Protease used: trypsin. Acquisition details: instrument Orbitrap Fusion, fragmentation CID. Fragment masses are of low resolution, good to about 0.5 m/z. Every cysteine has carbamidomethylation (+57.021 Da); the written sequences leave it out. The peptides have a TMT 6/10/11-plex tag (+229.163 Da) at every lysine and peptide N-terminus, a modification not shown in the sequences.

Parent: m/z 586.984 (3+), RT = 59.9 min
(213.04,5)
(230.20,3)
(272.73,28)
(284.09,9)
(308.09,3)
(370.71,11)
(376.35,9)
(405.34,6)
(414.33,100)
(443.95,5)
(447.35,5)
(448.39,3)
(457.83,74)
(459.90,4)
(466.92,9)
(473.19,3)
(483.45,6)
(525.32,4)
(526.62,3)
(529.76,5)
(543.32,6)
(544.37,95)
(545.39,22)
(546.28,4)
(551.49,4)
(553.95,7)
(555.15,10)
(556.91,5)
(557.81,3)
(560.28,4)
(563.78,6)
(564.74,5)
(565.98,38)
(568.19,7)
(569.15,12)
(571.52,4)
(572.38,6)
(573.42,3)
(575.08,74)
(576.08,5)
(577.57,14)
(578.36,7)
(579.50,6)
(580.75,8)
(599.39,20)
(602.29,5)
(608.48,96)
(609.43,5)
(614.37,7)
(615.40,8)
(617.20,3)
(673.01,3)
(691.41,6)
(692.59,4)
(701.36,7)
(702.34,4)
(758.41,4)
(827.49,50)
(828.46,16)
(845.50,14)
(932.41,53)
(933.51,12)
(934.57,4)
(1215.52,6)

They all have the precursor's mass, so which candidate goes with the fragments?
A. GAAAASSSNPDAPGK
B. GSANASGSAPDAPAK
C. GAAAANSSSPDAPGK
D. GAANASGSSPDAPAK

Best fit: D
The counts of b and y ions that match are 4 for A, 10 for B, 3 for C and 19 for D.

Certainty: 99%
What each peak is: 376.35 y1 | 447.35 y2 | 544.37 y3 | 272.73 y3^2 | 615.40 y4 | 827.49 y6 | 457.83 y7^2 | 529.76 y9^2 | 543.32 b4 | 614.37 b5 | 758.41 b7 | 845.50 b8 | 932.41 b9 | 466.92 b9^2 | 1215.52 b12 | 608.48 b12^2 | 525.32 b4-18 | 370.71 b7-18^2 | 599.39 b12-18^2 | 414.33 b8-18^2 or y6^2 | 545.39 y3 M+1 | 828.46 y6 M+1 | 933.51 b9 M+1